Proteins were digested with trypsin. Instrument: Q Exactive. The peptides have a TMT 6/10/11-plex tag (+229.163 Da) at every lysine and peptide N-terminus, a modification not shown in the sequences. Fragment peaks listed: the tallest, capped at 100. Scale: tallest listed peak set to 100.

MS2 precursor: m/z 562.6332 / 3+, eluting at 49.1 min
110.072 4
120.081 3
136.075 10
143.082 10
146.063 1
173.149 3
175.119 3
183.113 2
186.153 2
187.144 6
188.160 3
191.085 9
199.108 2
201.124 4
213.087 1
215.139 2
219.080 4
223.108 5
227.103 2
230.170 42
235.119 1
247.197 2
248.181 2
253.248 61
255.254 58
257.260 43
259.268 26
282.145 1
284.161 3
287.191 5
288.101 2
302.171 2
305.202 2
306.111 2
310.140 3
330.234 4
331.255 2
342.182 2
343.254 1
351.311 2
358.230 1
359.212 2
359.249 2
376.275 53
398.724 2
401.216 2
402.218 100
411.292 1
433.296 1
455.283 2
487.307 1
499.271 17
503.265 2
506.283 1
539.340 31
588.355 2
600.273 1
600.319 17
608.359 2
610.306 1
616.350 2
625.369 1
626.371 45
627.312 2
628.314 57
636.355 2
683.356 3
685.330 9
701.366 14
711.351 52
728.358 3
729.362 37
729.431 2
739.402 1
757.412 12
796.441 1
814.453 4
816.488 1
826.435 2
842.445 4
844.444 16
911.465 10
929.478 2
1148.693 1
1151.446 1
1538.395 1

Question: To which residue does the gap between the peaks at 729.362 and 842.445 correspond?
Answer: That is a gap of 113.083, so it matches leucine or isoleucine (L/I) (residue mass 113.084).

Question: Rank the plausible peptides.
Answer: GDPETISMSYK
Probability: 99%
Competing matches: none in contention

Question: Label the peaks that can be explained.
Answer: 136.075 [imm. Y], 183.113 [int(IS-H2O)], 187.144 [int(TI-CO)], 191.085 [int(SM-CO)], 199.108 [int(PE-CO)], 201.124 [int(IS)], 213.087 [int(DP)], 215.139 [int(TI)], 219.080 [int(SM)], 227.103 [int(PE)], 230.170 [tag ion], 284.161 [int(TIS-H2O)], 287.191 [b1], 288.101 [int(SMS-H2O)], 302.171 [int(TIS)], 306.111 [int(SMS)], 359.249 [y1-NH3], 376.275 [y1], 402.218 [b2], 499.271 [b3], 539.340 [y2], 600.319 [a4], 608.359 [y3-H2O], 610.306 [b4-H2O], 626.371 [y3], 628.314 [b4], 701.366 [a5], 711.351 [b5-H2O], 729.362 [b5], 739.402 [y4-H2O], 757.412 [y4], 814.453 [a6], 826.435 [y5-H2O], 842.445 [b6], 844.444 [y5], 911.465 [b7-H2O], 929.478 [b7]